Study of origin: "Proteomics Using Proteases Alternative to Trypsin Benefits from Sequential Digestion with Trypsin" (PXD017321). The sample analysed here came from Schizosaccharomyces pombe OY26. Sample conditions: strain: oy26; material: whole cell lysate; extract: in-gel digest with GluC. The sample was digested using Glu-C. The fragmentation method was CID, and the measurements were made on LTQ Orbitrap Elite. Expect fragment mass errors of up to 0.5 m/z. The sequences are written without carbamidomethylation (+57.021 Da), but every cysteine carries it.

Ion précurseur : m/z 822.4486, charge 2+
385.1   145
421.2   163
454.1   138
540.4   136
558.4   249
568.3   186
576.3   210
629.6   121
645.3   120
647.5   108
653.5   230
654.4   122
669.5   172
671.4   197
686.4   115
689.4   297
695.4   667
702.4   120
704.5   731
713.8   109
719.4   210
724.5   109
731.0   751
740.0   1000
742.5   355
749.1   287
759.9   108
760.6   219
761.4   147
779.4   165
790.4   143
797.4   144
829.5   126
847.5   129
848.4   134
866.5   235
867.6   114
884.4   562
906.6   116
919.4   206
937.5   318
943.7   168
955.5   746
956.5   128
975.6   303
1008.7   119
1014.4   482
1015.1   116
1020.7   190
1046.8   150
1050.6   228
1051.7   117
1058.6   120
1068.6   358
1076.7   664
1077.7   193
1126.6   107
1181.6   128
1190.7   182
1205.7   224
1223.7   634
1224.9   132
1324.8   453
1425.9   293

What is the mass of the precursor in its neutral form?
Mass (neutral) 1642.883 Da, computed as (m/z − 1.00728) × 2.

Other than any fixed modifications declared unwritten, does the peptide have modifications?
None to report.

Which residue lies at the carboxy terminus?
Glutamate, i.e. E.

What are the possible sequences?
#1 TTLFLIASKTFTTAE - high

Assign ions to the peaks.
955.5: y9 | 1076.7: b10 | 1223.7: b11 | 884.4: y8 | 1324.8: b12 | 1068.6: y10 | 742.5: b7-H2O | 975.6: b9 | 689.4: b6 | 1425.9: b13 | 749.1: b14++ | 558.4: b5-H2O | 866.5: y8-H2O | 1050.6: y10-H2O | 1205.7: b11-H2O | 760.6: b7 | 576.3: b5 | 671.4: b6-H2O | 1077.7: b10 13C | 568.3: y5 | 669.5: y6 | 779.4: y7-H2O | 421.2: y4 | 797.4: y7 | 847.5: b8 | 956.5: y9 13C | 1181.6: y11 | 829.5: b8-H2O | 1058.6: b10-H2O | 1051.7: y10-H2O 13C | 867.6: y8-H2O 13C

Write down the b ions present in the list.
b5, b6, b7, b8, b9, b10, b11, b12, b13 and b14.

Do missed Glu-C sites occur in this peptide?
None.

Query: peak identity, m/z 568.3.
What appears at m/z 568.3 is y5, namely the last 5 residues (FTTAE), charge 1+.